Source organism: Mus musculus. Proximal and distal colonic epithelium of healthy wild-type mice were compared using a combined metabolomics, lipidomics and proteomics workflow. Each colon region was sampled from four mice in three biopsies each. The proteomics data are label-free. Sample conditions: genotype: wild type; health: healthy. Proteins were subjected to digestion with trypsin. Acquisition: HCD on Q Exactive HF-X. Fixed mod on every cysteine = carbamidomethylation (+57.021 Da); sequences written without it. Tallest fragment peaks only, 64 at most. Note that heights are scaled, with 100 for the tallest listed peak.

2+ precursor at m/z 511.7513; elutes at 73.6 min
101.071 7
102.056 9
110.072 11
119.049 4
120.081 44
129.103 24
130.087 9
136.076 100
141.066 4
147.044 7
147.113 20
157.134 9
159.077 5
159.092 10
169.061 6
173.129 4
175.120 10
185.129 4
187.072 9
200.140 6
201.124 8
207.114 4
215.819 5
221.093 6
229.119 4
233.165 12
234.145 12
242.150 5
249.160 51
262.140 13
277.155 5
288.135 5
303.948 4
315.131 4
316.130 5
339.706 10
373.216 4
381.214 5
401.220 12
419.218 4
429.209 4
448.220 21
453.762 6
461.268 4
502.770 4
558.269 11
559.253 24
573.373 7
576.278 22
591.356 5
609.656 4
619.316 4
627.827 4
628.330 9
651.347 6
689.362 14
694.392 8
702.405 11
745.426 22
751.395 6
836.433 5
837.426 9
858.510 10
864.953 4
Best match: EGFIQWDK
Match probability: 99%
Theoretical neutral mass: 1021.4869 Da | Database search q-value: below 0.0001 | Protein match: Cell surface A33 antigen (Gpa33, Q9JKA5) | Neutral mass: 1021.488 Da | Residues the ladder does not order: E1-G2
Identified fragments: 101.07 = Imm-Q, 102.06 = a(1), 120.08 = Imm-F, 129.10 = y(1)-H2O, 130.09 = y(1)-NH3, 147.11 = y(1), 159.08 = a(2), 159.09 = Imm-W, 169.06 = b(2)-H2O, 187.07 = b(2), 262.14 = y(2), 316.13 = b(3)-H2O, 429.21 = b(4)-H2O, 448.22 = y(3), 558.27 = y(4)-H2O, 559.25 = y(4)-NH3, 576.28 = y(4), 689.36 = y(5), 836.43 = y(6)